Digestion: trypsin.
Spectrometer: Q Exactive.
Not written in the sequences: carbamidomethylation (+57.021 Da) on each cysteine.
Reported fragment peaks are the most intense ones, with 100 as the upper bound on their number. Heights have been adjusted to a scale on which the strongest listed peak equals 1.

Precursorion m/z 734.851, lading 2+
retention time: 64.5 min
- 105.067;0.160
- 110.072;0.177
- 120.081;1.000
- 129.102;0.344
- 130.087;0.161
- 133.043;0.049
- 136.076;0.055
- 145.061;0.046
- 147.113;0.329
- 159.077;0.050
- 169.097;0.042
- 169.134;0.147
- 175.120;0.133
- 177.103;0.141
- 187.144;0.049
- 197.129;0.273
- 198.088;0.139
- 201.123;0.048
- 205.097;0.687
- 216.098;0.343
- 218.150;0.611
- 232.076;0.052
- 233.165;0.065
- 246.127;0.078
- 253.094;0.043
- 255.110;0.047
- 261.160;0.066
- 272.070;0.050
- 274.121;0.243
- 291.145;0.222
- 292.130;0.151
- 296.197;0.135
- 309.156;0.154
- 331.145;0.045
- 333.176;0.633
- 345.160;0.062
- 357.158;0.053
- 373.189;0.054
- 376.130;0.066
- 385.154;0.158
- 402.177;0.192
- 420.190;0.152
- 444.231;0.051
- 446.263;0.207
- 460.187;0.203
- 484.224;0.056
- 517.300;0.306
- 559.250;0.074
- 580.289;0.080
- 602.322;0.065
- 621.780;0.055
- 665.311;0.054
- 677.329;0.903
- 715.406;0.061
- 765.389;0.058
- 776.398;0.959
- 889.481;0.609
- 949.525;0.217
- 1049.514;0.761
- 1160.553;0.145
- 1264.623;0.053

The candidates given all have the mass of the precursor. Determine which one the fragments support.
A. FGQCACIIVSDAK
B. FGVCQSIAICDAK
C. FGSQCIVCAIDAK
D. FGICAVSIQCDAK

Chosen: C (FGSQCIVCAIDAK).

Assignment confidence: 0.99
Fragment matches:
120.081 imm. F
129.102 y1-H2O
130.087 y1-NH3
133.043 imm. C(cam)
145.061 int GS
147.113 y1
177.103 a2
198.088 int SQ-H2O
201.123 y2-NH3
205.097 b2
216.098 int SQ
218.150 y2
232.076 int CA
274.121 b3-H2O
292.130 b3
331.145 int VCA
333.176 y3
345.160 int CAI
373.189 int CIV
376.130 int SQC
402.177 b4-H2O
420.190 b4
444.231 int IVCA
446.263 y4
460.187 int CAID
517.300 y5
580.289 y10-H2O^2
677.329 y6
776.398 y7
889.481 y8
1049.514 y9
1160.553 y10-NH3
Probable co-eluting peptide: VPVIQAPM[+15.9949]AGTATPHLAAEVGR, 3+, precursor 734.72. Ions: y1 175.120, b2 197.129, b3 296.197, y6 602.322, y7 715.406, y9 949.525